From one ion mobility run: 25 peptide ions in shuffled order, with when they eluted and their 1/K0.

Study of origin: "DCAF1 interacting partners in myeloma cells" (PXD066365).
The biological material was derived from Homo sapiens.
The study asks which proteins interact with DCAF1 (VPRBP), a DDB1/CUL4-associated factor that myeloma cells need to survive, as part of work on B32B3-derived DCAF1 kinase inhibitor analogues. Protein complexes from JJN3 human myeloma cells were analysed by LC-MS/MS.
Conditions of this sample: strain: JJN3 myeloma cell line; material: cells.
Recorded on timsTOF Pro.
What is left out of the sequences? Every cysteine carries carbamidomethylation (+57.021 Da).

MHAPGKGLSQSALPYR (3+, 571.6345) RT 48.3 min; 1/K0 = 0.837
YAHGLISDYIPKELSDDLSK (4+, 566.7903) RT 92.4 min; 1/K0 = 0.851
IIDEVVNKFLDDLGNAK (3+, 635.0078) RT 103.6 min; 1/K0 = 0.843
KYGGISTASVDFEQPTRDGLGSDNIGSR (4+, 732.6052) RT 73.6 min; 1/K0 = 0.955
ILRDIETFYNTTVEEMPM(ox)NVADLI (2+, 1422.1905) RT 113.6 min; 1/K0 = 1.390
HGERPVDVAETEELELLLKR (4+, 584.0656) RT 88.2 min; 1/K0 = 0.870
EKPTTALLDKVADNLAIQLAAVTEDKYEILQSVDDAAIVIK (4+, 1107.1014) RT 117.3 min; 1/K0 = 1.091
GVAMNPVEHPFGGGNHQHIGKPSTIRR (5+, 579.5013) RT 47.2 min; 1/K0 = 0.853
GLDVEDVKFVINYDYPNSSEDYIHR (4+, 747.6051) RT 95.8 min; 1/K0 = 0.962
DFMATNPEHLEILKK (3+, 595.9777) RT 73.8 min; 1/K0 = 0.848
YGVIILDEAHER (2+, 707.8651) RT 65.0 min; 1/K0 = 1.016
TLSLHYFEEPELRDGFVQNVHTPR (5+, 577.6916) RT 87.5 min; 1/K0 = 0.898
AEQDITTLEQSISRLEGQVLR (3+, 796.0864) RT 108.3 min; 1/K0 = 1.012
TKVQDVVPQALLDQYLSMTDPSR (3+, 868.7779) RT 106.1 min; 1/K0 = 0.962
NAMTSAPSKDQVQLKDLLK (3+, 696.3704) RT 68.9 min; 1/K0 = 0.948
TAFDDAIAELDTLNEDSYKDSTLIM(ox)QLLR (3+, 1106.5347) RT 117.9 min; 1/K0 = 1.107
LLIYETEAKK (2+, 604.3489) RT 45.7 min; 1/K0 = 0.923
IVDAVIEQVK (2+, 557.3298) RT 62.4 min; 1/K0 = 0.864
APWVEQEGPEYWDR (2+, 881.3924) RT 83.0 min; 1/K0 = 1.065
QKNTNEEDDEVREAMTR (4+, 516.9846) RT 41.6 min; 1/K0 = 0.808
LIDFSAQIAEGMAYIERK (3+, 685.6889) RT 106.7 min; 1/K0 = 0.931
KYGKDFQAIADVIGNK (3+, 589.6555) RT 72.5 min; 1/K0 = 0.807
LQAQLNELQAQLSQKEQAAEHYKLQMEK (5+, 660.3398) RT 88.4 min; 1/K0 = 0.834
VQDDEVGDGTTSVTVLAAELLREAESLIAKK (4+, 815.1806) RT 118.7 min; 1/K0 = 1.009
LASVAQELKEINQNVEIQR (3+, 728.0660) RT 88.4 min; 1/K0 = 0.949